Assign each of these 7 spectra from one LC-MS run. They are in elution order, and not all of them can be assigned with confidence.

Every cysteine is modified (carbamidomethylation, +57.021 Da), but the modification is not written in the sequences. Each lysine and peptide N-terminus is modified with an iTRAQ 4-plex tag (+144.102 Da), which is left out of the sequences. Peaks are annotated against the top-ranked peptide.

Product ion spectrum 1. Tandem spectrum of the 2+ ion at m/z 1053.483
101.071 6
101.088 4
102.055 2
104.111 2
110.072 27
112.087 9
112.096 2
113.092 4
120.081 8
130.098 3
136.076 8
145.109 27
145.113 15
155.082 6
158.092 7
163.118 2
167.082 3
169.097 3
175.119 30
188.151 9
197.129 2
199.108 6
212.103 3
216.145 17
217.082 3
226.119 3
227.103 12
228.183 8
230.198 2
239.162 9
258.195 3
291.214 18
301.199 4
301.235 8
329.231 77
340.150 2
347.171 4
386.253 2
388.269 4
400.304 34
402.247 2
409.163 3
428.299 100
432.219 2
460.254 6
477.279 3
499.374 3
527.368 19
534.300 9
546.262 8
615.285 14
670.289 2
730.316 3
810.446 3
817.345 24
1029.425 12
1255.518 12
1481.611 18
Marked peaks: [(101.071, "immonium Q"), (102.055, "immonium E"), (112.087, "immonium R-NH3"), (145.109, "whole tag"), (158.092, "y1-NH3"), (175.119, "y1"), (188.151, "a1"), (197.129, "internal VP"), (199.108, "internal PE-CO"), (216.145, "b1"), (227.103, "internal PE"), (301.235, "a2"), (329.231, "b2"), (400.304, "a3"), (428.299, "b3"), (432.219, "y3"), (499.374, "a4"), (527.368, "b4"), (546.262, "y4"), (615.285, "y5-H3PO4"), (730.316, "y6-H3PO4"), (817.345, "y7-H3PO4"), (1029.425, "y9-H3PO4"), (1255.518, "y11-H3PO4"), (1481.611, "y13-H3PO4")]
ID: ALVVPEPEPDSDS[Phospho]NQER
Match confidence: 0.98
Competing matches: none close
Cleavages seen: 7 of 16
From protein: E3 ubiquitin-protein ligase BRE1A (Rnf20, Q5DTM8)
Organism: Mus musculus
Residues the ladder does not order: P5-S13, Q15-E16

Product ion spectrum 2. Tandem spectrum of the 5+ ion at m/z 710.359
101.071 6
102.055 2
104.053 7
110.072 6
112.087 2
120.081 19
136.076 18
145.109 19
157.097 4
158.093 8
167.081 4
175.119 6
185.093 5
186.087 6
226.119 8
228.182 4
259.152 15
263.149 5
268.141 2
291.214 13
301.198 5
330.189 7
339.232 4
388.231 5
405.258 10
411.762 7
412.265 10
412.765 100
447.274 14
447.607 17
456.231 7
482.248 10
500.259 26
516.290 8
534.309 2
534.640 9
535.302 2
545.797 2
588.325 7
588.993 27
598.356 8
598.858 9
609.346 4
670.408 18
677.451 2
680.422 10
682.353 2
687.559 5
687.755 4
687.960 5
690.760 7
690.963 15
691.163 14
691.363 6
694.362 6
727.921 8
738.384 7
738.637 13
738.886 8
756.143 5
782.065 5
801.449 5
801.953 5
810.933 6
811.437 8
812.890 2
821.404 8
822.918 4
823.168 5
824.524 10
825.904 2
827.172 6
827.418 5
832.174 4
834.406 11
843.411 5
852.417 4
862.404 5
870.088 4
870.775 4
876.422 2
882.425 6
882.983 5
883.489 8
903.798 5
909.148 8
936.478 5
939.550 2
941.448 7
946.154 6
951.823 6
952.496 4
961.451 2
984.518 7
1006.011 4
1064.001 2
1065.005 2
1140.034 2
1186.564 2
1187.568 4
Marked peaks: [(101.071, "immonium Q"), (104.053, "immonium M"), (112.087, "immonium R-NH3"), (120.081, "immonium F"), (136.076, "immonium Y"), (145.109, "whole tag"), (157.097, "internal PS-CO"), (167.081, "internal PS-H2O"), (185.093, "internal PS"), (226.119, "internal PQ"), (259.152, "b1"), (291.214, "y1"), (330.189, "b2"), (339.232, "y3²⁺"), (388.231, "y2-NH3"), (405.258, "y2"), (412.765, "y4²⁺"), (447.274, "y7³⁺"), (447.607, "y7³⁺+i"), (500.259, "b4-H3PO4"), (516.290, "internal DKQ"), (534.309, "y6²⁺"), (534.640, "y9³⁺"), (535.302, "internal FDK"), (588.993, "y10³⁺"), (609.346, "internal PQVQR"), (670.408, "y7²⁺"), (677.451, "y3"), (690.760, "p-H3PO4⁵⁺"), (690.963, "p-H3PO4⁵⁺+i"), (691.163, "p-H3PO4⁵⁺+2i"), (691.363, "p-H3PO4⁵⁺+3i"), (727.921, "y8²⁺"), (801.449, "y9²⁺"), (801.953, "y9²⁺+i"), (824.524, "y4"), (843.411, "b14-H3PO4²⁺"), (882.983, "y10²⁺"), (883.489, "y10²⁺+i"), (909.148, "y18³⁺"), (939.550, "y5"), (951.823, "y19³⁺"), (952.496, "b8-H3PO4"), (1006.011, "y12²⁺")]
ID: NATS[Phospho]PQVQRPSFMDYFDKQDFKNK
Match confidence: 0.85
Competing matches: NAT[Phospho]SPQVQRPSFMDYFDKQDFKNK (0.15)
Cleavages seen: 15 of 23
From protein: Serine/threonine-protein kinase 3 (Stk3, Q9JI10)
Organism: Mus musculus
Residues the ladder does not order: T3-P5, V7-F12, M13-D14

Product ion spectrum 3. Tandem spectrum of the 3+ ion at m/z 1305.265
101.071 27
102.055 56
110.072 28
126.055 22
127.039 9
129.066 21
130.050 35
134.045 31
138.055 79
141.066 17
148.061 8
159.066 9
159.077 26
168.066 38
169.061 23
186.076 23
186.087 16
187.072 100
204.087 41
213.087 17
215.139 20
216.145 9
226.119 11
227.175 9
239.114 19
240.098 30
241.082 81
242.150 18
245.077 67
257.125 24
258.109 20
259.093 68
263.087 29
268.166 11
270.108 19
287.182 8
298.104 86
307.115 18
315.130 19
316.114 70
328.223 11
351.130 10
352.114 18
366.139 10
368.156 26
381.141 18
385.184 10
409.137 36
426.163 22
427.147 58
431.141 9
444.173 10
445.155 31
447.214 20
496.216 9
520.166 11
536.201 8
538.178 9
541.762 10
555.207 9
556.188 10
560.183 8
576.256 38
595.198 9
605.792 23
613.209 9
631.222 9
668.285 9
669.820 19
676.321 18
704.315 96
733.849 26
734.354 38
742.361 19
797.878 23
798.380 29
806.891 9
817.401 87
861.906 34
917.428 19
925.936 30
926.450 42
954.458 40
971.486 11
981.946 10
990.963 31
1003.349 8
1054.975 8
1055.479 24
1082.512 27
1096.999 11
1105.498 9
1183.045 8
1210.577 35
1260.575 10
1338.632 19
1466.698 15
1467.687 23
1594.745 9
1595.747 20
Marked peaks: [(101.071, "immonium Q"), (102.055, "immonium E"), (110.072, "immonium H"), (134.045, "y1"), (216.145, "b1"), (245.077, "y2-H2O"), (263.087, "y2"), (287.182, "b2"), (298.104, "internal GEE-H2O"), (315.130, "internal QGE"), (316.114, "internal GEE"), (328.223, "internal TLL"), (385.184, "internal QQQ"), (431.141, "y4-H2O"), (444.173, "internal QGEE"), (445.155, "internal GEEE"), (447.214, "b3"), (541.762, "b8²⁺"), (560.183, "y5-H2O"), (576.256, "b4"), (605.792, "b9²⁺"), (669.820, "b10²⁺"), (676.321, "a5"), (704.315, "b5"), (733.849, "b11²⁺"), (734.354, "b11²⁺+i"), (797.878, "b12²⁺"), (798.380, "b12²⁺+i"), (817.401, "b6"), (861.906, "b13²⁺"), (917.428, "b14-NH3²⁺"), (925.936, "b14²⁺"), (954.458, "b7"), (981.946, "b15-NH3²⁺"), (1003.349, "y9-H2O"), (1054.975, "b16²⁺"), (1082.512, "b8"), (1096.999, "b17-NH3²⁺"), (1105.498, "b17²⁺"), (1210.577, "b9"), (1338.632, "b10"), (1466.698, "b11"), (1594.745, "b12"), (1595.747, "b27-NH3²⁺")]
ID: AACEQLHQQQQQQQEETTAATLLLQGEEEGEED
Match confidence: 0.99
Competing matches: none close
Cleavages seen: 18 of 32
From protein: Transcriptional activator protein Pur-alpha (Pura, P42669)
Organism: Mus musculus
Residues the ladder does not order: T18-E31

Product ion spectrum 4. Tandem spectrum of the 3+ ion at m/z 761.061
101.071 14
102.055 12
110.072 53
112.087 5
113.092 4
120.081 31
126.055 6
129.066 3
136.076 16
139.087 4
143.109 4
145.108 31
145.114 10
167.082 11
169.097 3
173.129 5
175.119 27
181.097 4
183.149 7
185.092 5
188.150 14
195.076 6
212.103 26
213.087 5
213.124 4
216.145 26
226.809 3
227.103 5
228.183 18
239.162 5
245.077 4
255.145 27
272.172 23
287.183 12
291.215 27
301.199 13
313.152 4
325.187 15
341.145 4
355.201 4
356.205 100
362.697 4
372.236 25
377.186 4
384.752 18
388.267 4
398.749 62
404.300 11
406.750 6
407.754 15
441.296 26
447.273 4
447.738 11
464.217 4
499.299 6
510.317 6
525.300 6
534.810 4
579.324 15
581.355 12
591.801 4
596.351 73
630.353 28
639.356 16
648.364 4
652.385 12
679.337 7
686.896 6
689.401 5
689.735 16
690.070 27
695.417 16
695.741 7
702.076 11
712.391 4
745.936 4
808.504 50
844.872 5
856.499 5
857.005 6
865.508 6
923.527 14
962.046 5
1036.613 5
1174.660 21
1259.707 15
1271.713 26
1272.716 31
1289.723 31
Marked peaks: [(112.087, "immonium R-NH3"), (145.108, "whole tag"), (167.082, "internal PS-H2O"), (169.097, "internal PA"), (175.119, "y1"), (185.092, "internal PS"), (188.150, "a1"), (212.103, "internal PN"), (216.145, "b1"), (255.145, "y2-NH3"), (272.172, "y2"), (287.183, "b2"), (325.187, "internal PNL"), (356.205, "b3-H3PO4"), (398.749, "b6-H3PO4²⁺"), (441.296, "internal PAK"), (447.273, "b7-H3PO4²⁺"), (447.738, "b6²⁺"), (499.299, "y4"), (579.324, "y5-NH3"), (596.351, "y5"), (695.417, "y6"), (808.504, "y7"), (865.508, "y15-H3PO4²⁺"), (923.527, "y8"), (1036.613, "y9"), (1289.723, "y12-H3PO4")]
ID: AAS[Phospho]PAKPSS[Phospho]LDLVPNLPR
Match confidence: 0.70
Competing matches: AAS[Phospho]PAKPS[Phospho]SLDLVPNLPR (0.30)
From protein: Synaptopodin (Synpo, Q8CC35)
Organism: Mus musculus

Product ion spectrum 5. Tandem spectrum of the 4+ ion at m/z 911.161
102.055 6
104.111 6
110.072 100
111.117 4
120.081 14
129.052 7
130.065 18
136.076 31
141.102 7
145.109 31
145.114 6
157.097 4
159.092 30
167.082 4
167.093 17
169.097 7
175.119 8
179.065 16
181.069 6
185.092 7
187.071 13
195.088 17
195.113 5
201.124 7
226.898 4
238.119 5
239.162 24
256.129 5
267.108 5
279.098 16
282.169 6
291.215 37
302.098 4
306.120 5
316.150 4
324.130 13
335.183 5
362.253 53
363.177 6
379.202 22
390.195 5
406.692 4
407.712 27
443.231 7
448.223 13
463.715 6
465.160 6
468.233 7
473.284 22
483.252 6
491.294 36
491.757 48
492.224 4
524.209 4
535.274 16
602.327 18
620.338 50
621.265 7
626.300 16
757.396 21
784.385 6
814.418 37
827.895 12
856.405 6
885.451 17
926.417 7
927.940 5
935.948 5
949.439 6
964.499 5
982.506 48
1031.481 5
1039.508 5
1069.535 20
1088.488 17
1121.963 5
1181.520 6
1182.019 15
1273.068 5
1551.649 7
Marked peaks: [(102.055, "immonium E"), (110.072, "immonium H"), (120.081, "immonium F"), (136.076, "immonium Y"), (141.102, "internal PA-CO"), (145.109, "whole tag"), (157.097, "internal SP-CO"), (159.092, "immonium W"), (167.082, "internal SP-H2O"), (167.093, "internal GH-CO"), (169.097, "internal PA"), (185.092, "internal SP"), (187.071, "internal GE"), (195.088, "internal GH"), (201.124, "internal LS"), (238.119, "internal SPA-H2O"), (256.129, "internal SPA"), (267.108, "internal HE"), (279.098, "internal YD"), (282.169, "b1"), (291.215, "y1"), (302.098, "internal DAD"), (306.120, "internal GHE-H2O"), (316.150, "internal DLS"), (324.130, "internal GHE"), (362.253, "y2"), (363.177, "internal PAGH"), (379.202, "y5²⁺"), (406.692, "b6²⁺"), (407.712, "y6²⁺"), (443.231, "y7²⁺"), (463.715, "b7²⁺"), (465.160, "internal YDAD"), (468.233, "b3"), (473.284, "y3-H2O"), (491.294, "y3"), (491.757, "y8²⁺"), (535.274, "y9²⁺"), (602.327, "y4-H2O"), (620.338, "y4"), (621.265, "internal PAGHEE"), (626.300, "b5"), (757.396, "y5"), (784.385, "b12-H2O²⁺"), (814.418, "y6"), (827.895, "b13-H3PO4²⁺"), (856.405, "b14-H3PO4²⁺"), (885.451, "y7"), (926.417, "b7"), (949.439, "b15-H3PO4²⁺"), (964.499, "y8-H2O"), (982.506, "y8"), (1039.508, "b8"), (1069.535, "y9"), (1088.488, "b17-H3PO4²⁺"), (1181.520, "b19-H3PO4²⁺"), (1182.019, "b19-H3PO4²⁺+i")]
ID: HGESAWNLENRFS[Phospho]GWYDADLSPAGHEEAK
Match confidence: 0.99
Competing matches: none close
Cleavages seen: 15 of 28
From protein: Phosphoglycerate mutase 1 (Pgam1, Q9DBJ1)
Organism: Mus musculus
Residues the ladder does not order: G2-E3, S4-A5, E9-L20

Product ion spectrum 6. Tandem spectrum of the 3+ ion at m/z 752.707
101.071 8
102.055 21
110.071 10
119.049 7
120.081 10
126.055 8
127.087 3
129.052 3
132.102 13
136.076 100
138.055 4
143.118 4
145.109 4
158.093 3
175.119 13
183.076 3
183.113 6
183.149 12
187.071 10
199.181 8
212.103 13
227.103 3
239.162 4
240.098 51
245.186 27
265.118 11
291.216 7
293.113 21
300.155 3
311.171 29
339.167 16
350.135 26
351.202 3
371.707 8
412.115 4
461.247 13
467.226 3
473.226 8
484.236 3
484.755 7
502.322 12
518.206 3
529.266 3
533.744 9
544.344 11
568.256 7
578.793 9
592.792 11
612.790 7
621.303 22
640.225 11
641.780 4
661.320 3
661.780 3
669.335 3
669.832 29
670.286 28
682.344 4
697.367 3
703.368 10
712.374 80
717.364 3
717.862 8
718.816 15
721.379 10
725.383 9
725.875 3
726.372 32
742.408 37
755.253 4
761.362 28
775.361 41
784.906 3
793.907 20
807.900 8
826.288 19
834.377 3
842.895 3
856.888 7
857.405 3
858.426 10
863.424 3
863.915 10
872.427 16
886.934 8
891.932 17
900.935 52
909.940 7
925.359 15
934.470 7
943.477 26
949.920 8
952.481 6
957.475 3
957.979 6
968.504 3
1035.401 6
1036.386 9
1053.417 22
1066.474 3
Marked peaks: [(102.055, "immonium E"), (132.102, "y1"), (136.076, "immonium Y"), (145.109, "whole tag"), (245.186, "y2"), (300.155, "internal EGL"), (350.135, "internal YEG"), (371.707, "b5-H3PO4²⁺"), (484.755, "b7-H3PO4²⁺"), (533.744, "b7²⁺"), (568.256, "b8-H2O²⁺"), (592.792, "b9-H3PO4²⁺"), (621.303, "b10-H3PO4²⁺"), (641.780, "b9²⁺"), (661.780, "b10-NH3²⁺"), (669.832, "b11-H3PO4²⁺"), (670.286, "b10²⁺"), (718.816, "b11²⁺"), (726.372, "b12-H3PO4²⁺"), (742.408, "b5-H3PO4"), (775.361, "b12²⁺"), (807.900, "b13-H3PO4²⁺"), (856.888, "b13²⁺"), (872.427, "b14-H3PO4²⁺"), (900.935, "b15-H3PO4²⁺"), (949.920, "b15²⁺"), (957.475, "b16-H3PO4²⁺"), (957.979, "b16-H3PO4²⁺+i"), (968.504, "b7-H3PO4"), (1066.474, "b7")]
ID: S[Phospho]RRESPESEGPIYEGLIL
Match confidence: 0.70
Competing matches: SRRES[Phospho]PESEGPIYEGLIL (0.30)
From protein: Vacuolar protein sorting-associated protein 35 (Vps35, Q9EQH3)
Organism: Mus musculus

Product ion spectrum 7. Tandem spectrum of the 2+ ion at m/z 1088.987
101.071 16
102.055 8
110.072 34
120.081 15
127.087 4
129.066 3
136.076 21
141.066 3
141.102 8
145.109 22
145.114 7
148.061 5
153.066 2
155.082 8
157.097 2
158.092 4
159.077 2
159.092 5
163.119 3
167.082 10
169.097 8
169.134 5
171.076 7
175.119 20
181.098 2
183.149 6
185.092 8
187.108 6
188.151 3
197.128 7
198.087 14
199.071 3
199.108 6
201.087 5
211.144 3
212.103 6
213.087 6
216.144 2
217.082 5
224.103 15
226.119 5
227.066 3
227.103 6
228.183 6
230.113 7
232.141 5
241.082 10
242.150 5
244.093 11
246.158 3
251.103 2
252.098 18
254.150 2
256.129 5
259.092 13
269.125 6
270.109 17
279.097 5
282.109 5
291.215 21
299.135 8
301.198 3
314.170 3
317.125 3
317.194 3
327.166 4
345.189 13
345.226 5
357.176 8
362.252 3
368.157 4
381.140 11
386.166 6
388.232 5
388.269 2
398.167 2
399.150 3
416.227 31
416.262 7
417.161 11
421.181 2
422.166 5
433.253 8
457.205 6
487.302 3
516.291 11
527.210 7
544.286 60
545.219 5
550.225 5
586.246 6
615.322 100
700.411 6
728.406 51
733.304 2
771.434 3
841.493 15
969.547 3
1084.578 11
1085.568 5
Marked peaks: [(101.071, "immonium Q"), (102.055, "immonium E"), (136.076, "immonium Y"), (145.109, "whole tag"), (148.061, "y1"), (188.151, "a1"), (216.144, "b1"), (259.092, "y2-H2O"), (317.194, "a2"), (345.189, "b2"), (357.176, "internal LQD"), (388.232, "a3"), (416.227, "b3"), (417.161, "y4-H3PO4"), (516.291, "a4"), (544.286, "b4"), (545.219, "y5-H3PO4"), (615.322, "b5"), (700.411, "a6"), (728.406, "b6"), (733.304, "y7-H3PO4"), (841.493, "b7"), (969.547, "b8"), (1084.578, "b9")]
ID: AEAQALLQDYVSTQS[Phospho]AEE
Match confidence: 0.50
Competing matches: AEAQALLQDYVS[Phospho]TQSAEE (0.25); AEAQALLQDYVST[Phospho]QSAEE (0.10)

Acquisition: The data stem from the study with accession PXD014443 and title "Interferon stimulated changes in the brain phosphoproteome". The material is from Mus musculus. Sample conditions: material: primary astrocytes; extract: singly phosphorylated peptides; fraction: 2. The peptides come from proteins digested with trypsin. Data acquired on Q Exactive.